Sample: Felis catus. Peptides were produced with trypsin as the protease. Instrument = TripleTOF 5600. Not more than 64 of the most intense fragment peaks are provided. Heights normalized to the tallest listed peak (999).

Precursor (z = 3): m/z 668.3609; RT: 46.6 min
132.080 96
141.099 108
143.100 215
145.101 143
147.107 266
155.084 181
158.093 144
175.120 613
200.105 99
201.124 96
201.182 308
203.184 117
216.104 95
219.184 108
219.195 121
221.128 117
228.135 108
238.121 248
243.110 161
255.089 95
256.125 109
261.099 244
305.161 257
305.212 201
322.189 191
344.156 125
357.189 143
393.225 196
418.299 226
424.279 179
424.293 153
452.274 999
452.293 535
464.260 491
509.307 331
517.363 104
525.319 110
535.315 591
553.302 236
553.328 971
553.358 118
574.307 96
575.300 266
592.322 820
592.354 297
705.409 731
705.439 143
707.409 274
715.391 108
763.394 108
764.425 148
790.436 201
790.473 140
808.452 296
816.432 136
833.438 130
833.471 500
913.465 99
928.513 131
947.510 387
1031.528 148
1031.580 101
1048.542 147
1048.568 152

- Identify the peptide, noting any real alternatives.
  (+304.21)-FTPGTFTNQIQAAFR
Confidence: firm, 99%

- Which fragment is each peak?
  158.093 is y1-17; 175.120 is y1; 200.105 is internal-QA; 243.110 is internal-NQ; 305.161 is y2-17; 305.212 is intact tag; 322.189 is y2; 344.156 is internal-TNQ; 393.225 is y3; 424.279 is a1; 452.274 is b1; 464.260 is y4; 535.315 is b2-18; 553.328 is b2; 575.300 is y5-17; 592.322 is y5; 705.409 is y6; 707.409 is b4; 790.436 is b5-18; 808.452 is b5; 816.432 is y7-17; 833.471 is y7; 947.510 is y8; 1031.528 is y9-17; 1048.542 is y9